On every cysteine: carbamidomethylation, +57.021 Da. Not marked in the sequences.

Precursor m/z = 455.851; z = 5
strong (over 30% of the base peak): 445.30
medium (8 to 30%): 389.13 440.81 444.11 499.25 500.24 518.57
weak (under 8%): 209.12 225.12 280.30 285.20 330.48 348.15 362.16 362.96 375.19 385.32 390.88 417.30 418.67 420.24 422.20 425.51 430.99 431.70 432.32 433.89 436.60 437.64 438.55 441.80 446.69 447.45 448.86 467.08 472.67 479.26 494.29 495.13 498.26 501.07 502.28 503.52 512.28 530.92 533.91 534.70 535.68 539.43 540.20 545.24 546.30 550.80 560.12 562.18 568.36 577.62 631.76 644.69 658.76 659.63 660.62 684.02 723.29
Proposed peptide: HFVDSHHQK[+6.0201]PVNAIIEHVR[+6.0201] (almost certain)
Modified residues: a heavy SILAC label on K9 and a heavy SILAC label on R19; Chemical formula: C89[13C]12H155N33O27; Calculated mass: 2274.2173 Da; Share of listed intensity explained: 19%; Bond coverage: 6 of 18; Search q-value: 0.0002; Protein match: Staphylococcal nuclease domain-containing protein 1 (Snd1, Q78PY7)
Explained peaks:
- 280.30: y2
- 285.20: b2
- 417.30: y3
- 499.25: b4
- 500.24: b4 13C
- 518.57: y13+++
- 546.30: y4

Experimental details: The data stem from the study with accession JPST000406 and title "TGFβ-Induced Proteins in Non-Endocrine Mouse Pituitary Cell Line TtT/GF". The sample was obtained from Mus musculus. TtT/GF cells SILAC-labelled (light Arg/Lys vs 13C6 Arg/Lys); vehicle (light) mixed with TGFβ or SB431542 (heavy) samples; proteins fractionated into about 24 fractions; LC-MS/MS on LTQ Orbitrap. The sample: strain: TtT/GF; material: cultured cells; silac mix: vehicle (light) and SB431542 TGFβ receptor I inhibitor (heavy); fraction: fraction 23. Protease: trypsin. Data were collected on LTQ Orbitrap. MS2 resolution: low (0.5 m/z tolerance).